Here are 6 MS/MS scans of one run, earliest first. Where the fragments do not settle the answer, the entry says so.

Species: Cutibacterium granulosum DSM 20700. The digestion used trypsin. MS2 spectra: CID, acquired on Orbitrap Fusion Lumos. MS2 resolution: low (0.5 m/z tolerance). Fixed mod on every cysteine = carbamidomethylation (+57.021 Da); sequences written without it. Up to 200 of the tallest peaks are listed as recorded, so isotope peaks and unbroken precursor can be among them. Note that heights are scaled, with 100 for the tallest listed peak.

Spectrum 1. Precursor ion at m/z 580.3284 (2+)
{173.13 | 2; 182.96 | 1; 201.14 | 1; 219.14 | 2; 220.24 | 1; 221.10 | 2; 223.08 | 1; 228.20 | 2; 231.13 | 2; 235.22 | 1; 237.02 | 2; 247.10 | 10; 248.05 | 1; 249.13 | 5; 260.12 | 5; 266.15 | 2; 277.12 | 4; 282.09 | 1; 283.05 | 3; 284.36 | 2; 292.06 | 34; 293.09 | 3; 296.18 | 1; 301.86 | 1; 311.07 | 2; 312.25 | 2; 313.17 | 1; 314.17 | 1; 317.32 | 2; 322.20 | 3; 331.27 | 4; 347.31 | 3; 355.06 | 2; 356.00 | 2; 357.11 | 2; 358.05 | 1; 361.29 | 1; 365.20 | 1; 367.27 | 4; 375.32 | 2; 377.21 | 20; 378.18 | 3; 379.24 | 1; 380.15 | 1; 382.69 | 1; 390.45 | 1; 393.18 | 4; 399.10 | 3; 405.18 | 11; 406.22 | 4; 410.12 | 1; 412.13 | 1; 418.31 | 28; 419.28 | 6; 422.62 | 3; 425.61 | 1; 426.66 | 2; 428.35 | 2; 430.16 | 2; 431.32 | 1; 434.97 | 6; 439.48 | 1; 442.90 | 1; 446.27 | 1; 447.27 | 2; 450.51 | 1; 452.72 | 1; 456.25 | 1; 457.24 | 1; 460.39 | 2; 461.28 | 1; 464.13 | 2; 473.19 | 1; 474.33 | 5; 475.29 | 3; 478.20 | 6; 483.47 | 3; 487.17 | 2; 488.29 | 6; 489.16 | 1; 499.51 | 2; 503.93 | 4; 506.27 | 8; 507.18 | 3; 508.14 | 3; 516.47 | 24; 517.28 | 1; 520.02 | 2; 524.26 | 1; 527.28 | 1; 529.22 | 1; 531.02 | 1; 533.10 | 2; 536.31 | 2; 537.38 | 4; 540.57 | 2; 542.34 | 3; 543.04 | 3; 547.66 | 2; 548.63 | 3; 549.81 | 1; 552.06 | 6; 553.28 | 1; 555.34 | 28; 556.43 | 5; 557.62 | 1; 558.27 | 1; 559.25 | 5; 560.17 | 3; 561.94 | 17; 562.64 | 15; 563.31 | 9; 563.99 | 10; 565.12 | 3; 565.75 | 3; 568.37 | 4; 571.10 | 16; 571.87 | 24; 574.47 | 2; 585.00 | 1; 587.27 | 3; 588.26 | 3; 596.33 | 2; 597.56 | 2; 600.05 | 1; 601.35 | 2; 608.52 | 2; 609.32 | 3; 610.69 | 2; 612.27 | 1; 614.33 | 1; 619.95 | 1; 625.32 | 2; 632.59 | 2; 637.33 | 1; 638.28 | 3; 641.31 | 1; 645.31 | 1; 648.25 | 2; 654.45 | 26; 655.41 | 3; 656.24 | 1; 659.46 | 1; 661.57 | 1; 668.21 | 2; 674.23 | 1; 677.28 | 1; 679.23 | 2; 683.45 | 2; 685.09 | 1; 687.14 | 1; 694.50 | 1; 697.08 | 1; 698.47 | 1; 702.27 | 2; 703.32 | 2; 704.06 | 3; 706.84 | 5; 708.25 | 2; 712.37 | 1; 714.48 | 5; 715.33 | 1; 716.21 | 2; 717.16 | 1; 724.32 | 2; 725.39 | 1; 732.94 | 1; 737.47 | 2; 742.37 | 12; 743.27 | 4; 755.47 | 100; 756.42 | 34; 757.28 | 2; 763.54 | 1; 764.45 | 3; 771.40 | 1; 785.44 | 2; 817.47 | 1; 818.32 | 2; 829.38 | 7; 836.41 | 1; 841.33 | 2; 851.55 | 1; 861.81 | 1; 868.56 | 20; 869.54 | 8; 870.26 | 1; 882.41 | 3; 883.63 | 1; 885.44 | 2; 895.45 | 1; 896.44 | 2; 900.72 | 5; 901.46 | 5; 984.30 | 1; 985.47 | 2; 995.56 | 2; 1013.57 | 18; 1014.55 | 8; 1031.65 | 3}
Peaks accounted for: 260.12 y2+ | 331.27 y3+ | 418.31 y4+ | 555.34 y5+ | 654.45 y6+ | 755.47 y7+ | 868.56 y8+ | 1031.65 y9+ | 516.47 y9++ | 292.06 b3+ | 405.18 b4+ | 506.27 b5+ | 742.37 b7+ | 829.38 b8+ | 1013.57 b10+ | 537.38 y5-H2O+ | 737.47 y7-H2O+ | 488.29 b5-H2O+ | 587.27 b6-H2O+ | 724.32 b7-H2O+ | 882.41 b9-H2O+ | 377.21 a4+ | 571.10 precursor-H2O++ | 406.22 b4+ isotope | 419.28 y4+ isotope | 489.16 b5-H2O+ isotope | 507.18 b5+ isotope | 556.43 y5+ isotope | 655.41 y6+ isotope | 743.27 b7+ isotope | 756.42 y7+ isotope | 869.54 y8+ isotope
First choice: GAYITVHSAIK
Match probability: 0.99
Competing matches: none close
Error: +2.2 ppm
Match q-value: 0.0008
From protein: Aspartate ammonia-lyase (aspA, U1EXG3)
Protein positions: 186-196
Residues the ladder does not order: G1-A2

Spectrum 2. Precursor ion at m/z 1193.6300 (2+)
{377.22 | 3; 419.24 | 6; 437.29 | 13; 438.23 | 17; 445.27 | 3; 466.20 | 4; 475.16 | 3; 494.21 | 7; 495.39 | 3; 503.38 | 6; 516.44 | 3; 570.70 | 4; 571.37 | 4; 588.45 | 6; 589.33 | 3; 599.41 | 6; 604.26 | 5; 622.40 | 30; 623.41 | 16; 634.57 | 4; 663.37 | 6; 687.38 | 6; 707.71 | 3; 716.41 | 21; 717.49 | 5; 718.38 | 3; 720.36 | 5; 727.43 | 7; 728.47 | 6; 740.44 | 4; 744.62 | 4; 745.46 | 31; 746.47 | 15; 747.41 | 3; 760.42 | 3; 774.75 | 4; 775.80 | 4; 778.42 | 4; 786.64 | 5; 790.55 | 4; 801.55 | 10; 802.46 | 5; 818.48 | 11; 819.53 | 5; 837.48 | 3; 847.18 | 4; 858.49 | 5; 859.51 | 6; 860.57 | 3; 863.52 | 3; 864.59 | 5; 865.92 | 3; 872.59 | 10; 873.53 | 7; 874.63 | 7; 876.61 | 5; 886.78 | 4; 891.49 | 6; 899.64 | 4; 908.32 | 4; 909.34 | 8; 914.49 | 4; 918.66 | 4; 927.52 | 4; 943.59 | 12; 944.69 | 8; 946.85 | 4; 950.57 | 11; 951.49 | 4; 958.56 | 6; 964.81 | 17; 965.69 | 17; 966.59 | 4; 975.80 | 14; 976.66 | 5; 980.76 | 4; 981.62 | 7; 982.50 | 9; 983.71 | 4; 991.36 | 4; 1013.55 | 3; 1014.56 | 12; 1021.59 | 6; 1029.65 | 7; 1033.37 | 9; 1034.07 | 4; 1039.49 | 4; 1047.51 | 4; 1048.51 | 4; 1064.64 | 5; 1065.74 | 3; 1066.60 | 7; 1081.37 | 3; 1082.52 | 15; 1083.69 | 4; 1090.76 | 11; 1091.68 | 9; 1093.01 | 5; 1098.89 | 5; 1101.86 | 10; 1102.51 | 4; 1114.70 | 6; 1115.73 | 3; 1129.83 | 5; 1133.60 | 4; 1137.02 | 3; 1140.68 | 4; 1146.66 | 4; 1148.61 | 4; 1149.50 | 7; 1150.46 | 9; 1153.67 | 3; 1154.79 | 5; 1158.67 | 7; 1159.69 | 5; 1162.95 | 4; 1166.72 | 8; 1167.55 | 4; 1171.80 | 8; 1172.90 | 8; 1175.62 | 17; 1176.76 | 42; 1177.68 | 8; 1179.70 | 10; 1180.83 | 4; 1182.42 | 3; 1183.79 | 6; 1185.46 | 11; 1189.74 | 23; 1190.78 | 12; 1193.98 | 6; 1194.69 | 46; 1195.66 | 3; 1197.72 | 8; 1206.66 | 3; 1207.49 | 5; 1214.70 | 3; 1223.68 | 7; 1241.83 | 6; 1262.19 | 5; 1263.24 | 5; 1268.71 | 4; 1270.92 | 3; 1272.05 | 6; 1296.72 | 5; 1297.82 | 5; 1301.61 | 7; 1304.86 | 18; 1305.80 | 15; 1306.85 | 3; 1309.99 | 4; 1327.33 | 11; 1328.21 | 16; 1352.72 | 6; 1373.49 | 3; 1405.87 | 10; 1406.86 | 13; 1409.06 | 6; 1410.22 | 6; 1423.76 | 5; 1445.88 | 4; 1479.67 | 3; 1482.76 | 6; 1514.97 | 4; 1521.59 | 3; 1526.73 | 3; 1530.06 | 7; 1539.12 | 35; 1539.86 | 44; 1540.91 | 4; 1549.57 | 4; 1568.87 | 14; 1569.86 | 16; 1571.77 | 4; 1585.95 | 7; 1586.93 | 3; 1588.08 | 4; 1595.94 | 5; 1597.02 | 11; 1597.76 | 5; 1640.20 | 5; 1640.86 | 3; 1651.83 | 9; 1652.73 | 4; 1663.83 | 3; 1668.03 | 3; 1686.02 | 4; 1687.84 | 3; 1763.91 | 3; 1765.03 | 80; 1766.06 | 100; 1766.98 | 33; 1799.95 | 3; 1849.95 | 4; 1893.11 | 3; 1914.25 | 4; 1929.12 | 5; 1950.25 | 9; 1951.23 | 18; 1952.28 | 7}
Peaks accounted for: 588.45 y6+ | 687.38 y7+ | 801.55 y9+ | 872.59 y10+ | 943.59 y11+ | 1090.76 y12+ | 1189.74 y13+ | 1304.86 y14+ | 1405.87 y15+ | 1568.87 y16+ | 1668.03 y17+ | 1765.03 y18+ | 1893.11 y19+ | 1950.25 y20+ | 975.80 y20++ | 1033.37 y21++ | 1101.86 y22++ | 437.29 b4+ | 494.21 b5+ | 622.40 b6+ | 818.48 b8+ | 981.62 b9+ | 1082.52 b10+ | 1197.72 b11+ | 1296.72 b12+ | 1585.95 b15+ | 571.37 y6-NH3+ | 727.43 y8-NH3+ | 1171.80 y13-H2O+ | 419.24 b4-H2O+ | 1064.64 b10-H2O+ | 1179.70 b11-H2O+ | 790.55 a8+ | 623.41 b6+ isotope | 802.46 y9+ isotope | 819.53 b8+ isotope | 873.53 y10+ isotope | 944.69 y11+ isotope | 1083.69 b10+ isotope | 1091.68 y12+ isotope | 1180.83 b11-H2O+ isotope | 1190.78 y13+ isotope | 1297.82 b12+ isotope | 1305.80 y14+ isotope | 1569.86 y16+ isotope | 1586.93 b15+ isotope | 1766.06 y18+ isotope
First choice: AIHDGKPVYTN(deam)VFAAGGVIAGATR
Match probability: 0.99
Competing matches: none close
Error: +0.6 ppm
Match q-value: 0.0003
Residues the ladder does not order: A1-I2, I19-R24

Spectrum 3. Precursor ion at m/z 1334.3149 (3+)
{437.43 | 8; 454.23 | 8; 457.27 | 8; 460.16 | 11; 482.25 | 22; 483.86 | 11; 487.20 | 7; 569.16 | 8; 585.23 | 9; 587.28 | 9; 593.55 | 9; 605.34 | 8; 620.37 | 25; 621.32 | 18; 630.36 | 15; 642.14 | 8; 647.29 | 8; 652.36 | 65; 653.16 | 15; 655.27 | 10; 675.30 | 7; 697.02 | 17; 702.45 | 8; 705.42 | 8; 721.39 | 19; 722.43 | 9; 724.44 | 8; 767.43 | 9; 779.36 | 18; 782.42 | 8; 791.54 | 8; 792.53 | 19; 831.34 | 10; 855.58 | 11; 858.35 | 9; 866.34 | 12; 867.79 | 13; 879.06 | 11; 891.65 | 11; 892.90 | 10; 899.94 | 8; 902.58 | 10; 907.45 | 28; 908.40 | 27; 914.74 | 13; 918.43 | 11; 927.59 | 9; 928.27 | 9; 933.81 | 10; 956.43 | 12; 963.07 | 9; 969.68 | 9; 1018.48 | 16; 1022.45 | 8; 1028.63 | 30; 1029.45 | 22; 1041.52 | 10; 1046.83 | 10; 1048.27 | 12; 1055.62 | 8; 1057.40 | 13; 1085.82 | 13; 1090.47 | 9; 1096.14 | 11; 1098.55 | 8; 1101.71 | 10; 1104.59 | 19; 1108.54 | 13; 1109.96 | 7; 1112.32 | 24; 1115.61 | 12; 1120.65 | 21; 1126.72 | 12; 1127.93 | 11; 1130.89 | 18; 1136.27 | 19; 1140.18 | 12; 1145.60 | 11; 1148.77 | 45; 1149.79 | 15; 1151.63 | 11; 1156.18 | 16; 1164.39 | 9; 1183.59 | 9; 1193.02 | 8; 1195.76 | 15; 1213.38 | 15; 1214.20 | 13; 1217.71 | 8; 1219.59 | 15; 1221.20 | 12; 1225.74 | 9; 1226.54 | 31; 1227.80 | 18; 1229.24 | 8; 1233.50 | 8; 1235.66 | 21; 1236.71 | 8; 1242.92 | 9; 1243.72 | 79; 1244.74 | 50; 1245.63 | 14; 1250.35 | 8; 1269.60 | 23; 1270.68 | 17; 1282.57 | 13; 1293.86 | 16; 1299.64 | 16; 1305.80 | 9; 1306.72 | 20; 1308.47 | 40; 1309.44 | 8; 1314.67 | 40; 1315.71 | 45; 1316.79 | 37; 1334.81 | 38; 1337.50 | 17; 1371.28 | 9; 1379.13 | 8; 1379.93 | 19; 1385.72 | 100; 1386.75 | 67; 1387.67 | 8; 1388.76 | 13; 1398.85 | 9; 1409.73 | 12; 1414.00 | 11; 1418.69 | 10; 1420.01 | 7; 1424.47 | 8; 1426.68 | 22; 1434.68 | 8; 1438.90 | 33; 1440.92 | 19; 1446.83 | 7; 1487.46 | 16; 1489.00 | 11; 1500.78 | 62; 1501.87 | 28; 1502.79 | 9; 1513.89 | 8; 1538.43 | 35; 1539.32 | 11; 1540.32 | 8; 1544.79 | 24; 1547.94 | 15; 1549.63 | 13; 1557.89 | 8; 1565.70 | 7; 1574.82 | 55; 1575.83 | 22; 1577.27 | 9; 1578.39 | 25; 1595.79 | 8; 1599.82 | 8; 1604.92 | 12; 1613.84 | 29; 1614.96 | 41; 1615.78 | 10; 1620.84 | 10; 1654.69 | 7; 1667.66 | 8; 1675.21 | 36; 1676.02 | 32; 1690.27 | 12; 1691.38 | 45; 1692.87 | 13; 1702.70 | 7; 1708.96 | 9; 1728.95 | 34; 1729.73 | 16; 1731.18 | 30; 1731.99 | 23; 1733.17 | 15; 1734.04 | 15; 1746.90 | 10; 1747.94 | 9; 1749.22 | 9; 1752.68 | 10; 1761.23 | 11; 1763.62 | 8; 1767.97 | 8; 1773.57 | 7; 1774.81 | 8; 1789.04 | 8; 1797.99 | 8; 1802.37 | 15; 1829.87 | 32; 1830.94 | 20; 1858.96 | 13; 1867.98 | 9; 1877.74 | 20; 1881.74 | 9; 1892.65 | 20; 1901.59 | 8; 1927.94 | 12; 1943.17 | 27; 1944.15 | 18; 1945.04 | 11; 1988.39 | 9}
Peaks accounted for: 482.25 y4+ | 652.36 y6+ | 767.43 y7+ | 1028.63 y9+ | 1243.72 y11+ | 1314.67 y12+ | 1385.72 y13+ | 1500.78 y14+ | 1613.84 y15+ | 1728.95 y16+ | 1829.87 y17+ | 1108.54 y21++ | 1426.68 y27++ | 1547.94 y29++ | 1691.38 y32++ | 1901.59 y35++ | 457.27 b4+ | 620.37 b5+ | 721.39 b6+ | 792.53 b7+ | 907.45 b8+ | 454.23 b8++ | 1438.90 b13+ | 1308.47 b24++ | 1379.93 b26++ | 1487.46 b28++ | 1675.21 b31++ | 1018.48 b9-H2O+ | 1767.97 b16-H2O+ | 1892.65 b35++ or y35-H2O++ | 1927.94 b36++ or y36-H2O++ | 722.43 b6+ isotope | 1029.45 y9+ isotope | 1244.74 y11+ isotope | 1386.75 y13+ isotope | 1501.87 y14+ isotope | 1830.94 y17+ isotope
First choice: KAWAYTADQ(deam)LSTTHPISADITDLDAASQNFDGITYAK
Match probability: 0.50
Competing matches: KAWAYTADQLSTTHPISADITDLDAASQ(deam)NFDGITYAK - 0.10

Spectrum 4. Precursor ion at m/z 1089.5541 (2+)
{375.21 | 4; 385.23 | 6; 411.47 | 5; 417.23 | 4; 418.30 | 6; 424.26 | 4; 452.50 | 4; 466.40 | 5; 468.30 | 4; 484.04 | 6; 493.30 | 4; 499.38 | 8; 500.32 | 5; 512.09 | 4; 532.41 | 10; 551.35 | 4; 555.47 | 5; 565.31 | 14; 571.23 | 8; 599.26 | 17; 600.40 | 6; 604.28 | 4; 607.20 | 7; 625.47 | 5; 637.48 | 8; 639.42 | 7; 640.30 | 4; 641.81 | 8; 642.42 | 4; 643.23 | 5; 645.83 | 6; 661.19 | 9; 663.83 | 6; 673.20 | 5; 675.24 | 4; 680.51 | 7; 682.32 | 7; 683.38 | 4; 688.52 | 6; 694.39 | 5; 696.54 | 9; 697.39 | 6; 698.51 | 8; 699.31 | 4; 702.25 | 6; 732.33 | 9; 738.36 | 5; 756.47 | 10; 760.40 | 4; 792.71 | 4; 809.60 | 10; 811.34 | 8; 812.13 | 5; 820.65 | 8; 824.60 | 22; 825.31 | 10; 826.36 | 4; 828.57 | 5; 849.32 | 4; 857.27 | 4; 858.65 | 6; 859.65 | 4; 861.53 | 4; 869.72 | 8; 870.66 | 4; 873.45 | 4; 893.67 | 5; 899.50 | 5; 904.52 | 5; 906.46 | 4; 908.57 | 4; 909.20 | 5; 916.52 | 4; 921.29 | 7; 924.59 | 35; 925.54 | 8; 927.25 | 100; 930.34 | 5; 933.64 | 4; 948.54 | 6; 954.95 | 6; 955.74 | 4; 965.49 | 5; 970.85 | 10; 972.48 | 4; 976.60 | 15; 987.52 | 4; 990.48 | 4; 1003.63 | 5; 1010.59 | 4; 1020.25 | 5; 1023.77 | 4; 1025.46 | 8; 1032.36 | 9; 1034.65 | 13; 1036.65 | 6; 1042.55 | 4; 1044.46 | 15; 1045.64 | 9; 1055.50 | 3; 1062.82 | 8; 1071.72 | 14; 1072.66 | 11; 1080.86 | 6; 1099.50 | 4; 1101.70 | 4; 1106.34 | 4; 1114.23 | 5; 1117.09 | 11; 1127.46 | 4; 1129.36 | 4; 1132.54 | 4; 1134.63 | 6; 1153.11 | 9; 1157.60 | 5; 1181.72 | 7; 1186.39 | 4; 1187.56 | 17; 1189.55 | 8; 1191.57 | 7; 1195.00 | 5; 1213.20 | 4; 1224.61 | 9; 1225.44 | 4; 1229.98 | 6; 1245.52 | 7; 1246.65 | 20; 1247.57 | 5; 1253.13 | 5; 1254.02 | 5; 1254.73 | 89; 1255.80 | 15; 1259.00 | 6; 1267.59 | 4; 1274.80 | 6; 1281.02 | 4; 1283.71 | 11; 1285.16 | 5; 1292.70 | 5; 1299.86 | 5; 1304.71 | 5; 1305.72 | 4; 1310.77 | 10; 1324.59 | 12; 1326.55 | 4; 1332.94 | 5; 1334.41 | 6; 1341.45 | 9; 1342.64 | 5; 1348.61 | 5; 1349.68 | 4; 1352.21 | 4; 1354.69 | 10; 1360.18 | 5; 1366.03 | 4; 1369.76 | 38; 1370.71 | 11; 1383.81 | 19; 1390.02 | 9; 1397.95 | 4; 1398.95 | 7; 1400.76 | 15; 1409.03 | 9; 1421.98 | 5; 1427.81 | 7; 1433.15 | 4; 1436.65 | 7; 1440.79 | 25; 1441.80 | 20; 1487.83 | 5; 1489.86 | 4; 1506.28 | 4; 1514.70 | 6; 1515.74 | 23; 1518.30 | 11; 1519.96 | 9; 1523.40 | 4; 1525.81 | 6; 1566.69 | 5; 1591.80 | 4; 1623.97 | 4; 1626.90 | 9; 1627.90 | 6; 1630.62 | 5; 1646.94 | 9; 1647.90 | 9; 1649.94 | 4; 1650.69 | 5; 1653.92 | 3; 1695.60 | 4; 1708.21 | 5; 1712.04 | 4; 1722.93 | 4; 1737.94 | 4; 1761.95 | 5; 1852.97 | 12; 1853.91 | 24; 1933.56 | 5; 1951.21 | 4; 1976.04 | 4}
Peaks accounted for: 418.30 y4+ | 532.41 y5+ | 824.60 y7+ | 987.52 y8+ | 1044.46 y9+ | 1157.60 y10+ | 1254.73 y11+ | 1369.76 y12+ | 1440.79 y13+ | 1626.90 y15+ | 1852.97 y17+ | 927.25 y17++ | 976.60 y18++ | 639.42 b6+ | 809.60 b8+ | 924.59 b9+ | 1646.94 b15+ | 1737.94 y16-H2O+ | 1003.63 b10-H2O+ | 925.54 b9+ isotope | 1045.64 y9+ isotope | 1255.80 y11+ isotope | 1370.71 y12+ isotope | 1441.80 y13+ isotope | 1627.90 y15+ isotope | 1647.90 b15+ isotope
First choice: IIVPESVADPLGYYENN(deam)VGK
Match probability: 0.70
Competing matches: IIVPESVADPLGYYEN(deam)NVGK - 0.25
From protein: UDP-glucose 4-epimerase (H641_03365, U1F035)
Protein positions: 76-95

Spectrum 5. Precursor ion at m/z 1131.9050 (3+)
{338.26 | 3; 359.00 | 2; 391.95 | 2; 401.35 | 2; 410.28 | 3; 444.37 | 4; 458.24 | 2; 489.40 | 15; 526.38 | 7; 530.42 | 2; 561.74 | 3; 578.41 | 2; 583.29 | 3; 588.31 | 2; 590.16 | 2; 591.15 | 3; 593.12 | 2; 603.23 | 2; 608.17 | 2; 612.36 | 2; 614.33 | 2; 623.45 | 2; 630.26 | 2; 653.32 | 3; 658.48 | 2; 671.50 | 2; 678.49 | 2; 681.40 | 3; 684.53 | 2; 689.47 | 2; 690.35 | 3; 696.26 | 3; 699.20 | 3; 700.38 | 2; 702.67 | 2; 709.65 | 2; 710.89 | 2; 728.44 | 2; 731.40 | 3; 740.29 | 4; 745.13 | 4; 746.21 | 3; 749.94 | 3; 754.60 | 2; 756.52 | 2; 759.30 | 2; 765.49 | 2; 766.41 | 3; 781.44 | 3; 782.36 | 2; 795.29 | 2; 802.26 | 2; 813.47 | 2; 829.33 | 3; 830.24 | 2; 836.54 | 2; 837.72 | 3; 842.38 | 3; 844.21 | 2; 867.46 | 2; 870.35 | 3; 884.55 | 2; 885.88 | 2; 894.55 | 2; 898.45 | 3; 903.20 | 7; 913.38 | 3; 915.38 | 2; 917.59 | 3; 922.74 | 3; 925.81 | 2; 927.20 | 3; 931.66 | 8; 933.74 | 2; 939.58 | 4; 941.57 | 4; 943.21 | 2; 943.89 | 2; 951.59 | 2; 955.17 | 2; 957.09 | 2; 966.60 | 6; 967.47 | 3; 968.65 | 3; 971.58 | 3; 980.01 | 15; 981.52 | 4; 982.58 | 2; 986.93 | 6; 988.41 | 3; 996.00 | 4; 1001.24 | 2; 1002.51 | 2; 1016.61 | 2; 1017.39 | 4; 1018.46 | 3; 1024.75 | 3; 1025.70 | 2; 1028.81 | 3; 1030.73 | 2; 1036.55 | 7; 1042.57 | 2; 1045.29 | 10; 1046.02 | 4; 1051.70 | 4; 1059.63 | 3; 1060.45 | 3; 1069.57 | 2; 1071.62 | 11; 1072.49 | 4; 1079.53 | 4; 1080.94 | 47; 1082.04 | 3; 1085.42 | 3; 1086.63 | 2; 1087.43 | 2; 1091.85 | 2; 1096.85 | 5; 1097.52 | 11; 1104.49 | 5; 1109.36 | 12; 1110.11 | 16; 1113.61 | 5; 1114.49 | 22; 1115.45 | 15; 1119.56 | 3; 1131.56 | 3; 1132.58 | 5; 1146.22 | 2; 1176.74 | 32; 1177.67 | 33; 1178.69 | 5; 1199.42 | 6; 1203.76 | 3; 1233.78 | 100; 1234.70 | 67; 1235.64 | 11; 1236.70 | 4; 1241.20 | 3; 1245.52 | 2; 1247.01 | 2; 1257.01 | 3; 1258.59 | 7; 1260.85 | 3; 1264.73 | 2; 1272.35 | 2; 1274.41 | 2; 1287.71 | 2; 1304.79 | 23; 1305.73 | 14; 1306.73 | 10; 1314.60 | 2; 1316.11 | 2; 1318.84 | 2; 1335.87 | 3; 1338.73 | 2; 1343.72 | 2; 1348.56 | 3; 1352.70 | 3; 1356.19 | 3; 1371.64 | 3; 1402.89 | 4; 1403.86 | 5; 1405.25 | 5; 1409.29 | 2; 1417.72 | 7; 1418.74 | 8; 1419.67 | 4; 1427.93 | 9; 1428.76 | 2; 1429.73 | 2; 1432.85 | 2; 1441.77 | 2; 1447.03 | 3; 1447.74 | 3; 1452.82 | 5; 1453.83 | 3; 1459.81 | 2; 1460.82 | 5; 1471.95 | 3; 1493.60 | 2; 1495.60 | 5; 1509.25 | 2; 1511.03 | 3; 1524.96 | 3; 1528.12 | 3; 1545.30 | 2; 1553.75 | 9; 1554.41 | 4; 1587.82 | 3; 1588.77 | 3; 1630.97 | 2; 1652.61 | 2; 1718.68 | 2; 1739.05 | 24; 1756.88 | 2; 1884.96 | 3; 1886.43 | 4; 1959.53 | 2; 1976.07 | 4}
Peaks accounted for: 489.40 y5+ | 689.47 y7+ | 966.60 y9+ | 1176.74 y11+ | 1233.78 y12+ | 1304.79 y13+ | 690.35 b7+ | 1460.82 b14+ | 1588.77 b16+ | 1045.29 b21++ | 1080.94 b22++ | 1109.36 b23++ | 1553.75 b31++ | 671.50 y7-H2O+ | 1042.57 b10-H2O+ | 1113.61 b11-H2O+ | 1114.49 b11-NH3+ | 980.01 b20-H2O++ | 967.47 y9+ isotope | 1115.45 b11-NH3+ isotope | 1234.70 y12+ isotope | 1305.73 y13+ isotope
First choice: SVAMTEAQ(deam)LKAEAEGAESTAIAGPINYTVTVGGR
Match probability: 0.70
Competing matches: SVAMTEAQLKAEAEGAESTAIAGPINYTVTVGGR picked at isotope +1 - 0.15
From protein: Oxaloacetate decarboxylase (H641_04583, U1FCV3)
Protein positions: 455-488

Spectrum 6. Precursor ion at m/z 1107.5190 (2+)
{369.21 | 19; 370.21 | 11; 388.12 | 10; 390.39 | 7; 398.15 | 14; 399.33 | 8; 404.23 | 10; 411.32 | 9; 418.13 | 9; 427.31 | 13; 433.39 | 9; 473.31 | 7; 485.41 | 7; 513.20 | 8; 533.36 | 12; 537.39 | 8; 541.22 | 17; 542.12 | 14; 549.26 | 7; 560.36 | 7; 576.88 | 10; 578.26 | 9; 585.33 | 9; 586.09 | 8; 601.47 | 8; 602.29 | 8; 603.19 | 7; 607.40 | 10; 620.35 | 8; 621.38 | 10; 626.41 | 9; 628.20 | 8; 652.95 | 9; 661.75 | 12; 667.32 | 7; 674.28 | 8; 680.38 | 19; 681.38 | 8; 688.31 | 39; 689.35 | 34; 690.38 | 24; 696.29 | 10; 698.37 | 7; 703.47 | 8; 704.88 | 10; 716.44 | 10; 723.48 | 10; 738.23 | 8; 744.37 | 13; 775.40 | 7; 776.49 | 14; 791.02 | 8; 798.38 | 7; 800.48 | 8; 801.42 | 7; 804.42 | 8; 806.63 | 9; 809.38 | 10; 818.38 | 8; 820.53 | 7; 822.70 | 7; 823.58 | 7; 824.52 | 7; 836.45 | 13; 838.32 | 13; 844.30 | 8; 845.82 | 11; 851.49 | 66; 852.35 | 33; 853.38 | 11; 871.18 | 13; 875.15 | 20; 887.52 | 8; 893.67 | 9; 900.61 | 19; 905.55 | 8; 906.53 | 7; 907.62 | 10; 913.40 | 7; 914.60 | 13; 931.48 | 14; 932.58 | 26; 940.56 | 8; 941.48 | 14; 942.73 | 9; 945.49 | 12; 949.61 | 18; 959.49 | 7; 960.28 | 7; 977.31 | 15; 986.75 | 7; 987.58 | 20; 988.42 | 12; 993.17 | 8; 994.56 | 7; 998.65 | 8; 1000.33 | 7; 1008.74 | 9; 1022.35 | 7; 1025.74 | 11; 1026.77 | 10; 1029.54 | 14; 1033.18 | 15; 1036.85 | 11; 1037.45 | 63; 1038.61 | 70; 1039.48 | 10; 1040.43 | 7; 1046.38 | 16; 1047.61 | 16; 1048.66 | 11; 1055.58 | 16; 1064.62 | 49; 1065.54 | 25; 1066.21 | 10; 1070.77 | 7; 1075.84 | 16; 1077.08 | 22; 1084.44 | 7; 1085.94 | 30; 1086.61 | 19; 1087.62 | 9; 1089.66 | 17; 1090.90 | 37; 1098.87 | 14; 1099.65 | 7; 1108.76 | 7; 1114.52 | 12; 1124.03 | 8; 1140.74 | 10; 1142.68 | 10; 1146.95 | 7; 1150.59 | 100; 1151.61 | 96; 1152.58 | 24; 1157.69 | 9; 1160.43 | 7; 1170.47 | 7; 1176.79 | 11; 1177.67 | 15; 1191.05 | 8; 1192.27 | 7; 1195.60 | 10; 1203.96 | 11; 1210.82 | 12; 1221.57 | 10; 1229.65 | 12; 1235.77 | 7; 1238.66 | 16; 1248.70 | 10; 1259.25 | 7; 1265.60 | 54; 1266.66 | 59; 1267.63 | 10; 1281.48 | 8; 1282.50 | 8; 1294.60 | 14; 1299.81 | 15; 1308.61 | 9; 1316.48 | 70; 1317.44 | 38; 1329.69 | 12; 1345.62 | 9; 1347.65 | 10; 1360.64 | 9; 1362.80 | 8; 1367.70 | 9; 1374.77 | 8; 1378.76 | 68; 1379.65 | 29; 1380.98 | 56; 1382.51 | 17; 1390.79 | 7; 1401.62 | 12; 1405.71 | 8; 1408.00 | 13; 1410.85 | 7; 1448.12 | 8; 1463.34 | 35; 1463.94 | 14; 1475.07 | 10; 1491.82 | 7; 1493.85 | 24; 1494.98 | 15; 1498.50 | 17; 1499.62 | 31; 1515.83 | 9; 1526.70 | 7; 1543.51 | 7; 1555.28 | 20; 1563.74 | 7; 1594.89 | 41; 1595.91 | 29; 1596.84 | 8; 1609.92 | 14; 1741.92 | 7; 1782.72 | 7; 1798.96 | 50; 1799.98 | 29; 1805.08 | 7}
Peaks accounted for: 369.21 y3+ | 541.22 y5+ | 688.31 y6+ | 851.49 y7+ | 1037.45 y8+ | 1150.59 y9+ | 1265.60 y10+ | 1378.76 y11+ | 1493.85 y12+ | 1594.89 y13+ | 1741.92 y14+ | 1798.96 y15+ | 473.31 b5+ | 620.35 b6+ | 836.45 b8+ | 949.61 b9+ | 1064.62 b10+ | 1177.67 b11+ | 1526.70 b13+ | 703.47 b7-H2O+ | 818.38 b8-H2O+ | 932.58 b9-NH3+ | 1098.87 precursor-H2O++ | 852.35 y7+ isotope | 1065.54 b10+ isotope | 1379.65 y11+ isotope | 1494.98 y12+ isotope | 1595.91 y13+ isotope | 1799.98 y15+ isotope
First choice: NTTVGFTDLN(deam)LWYFGDHGR
Match probability: 0.99
Competing matches: none close
Error: +2.6 ppm
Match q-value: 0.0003
Residues the ladder does not order: N1-V4, G15-D16, H17-R19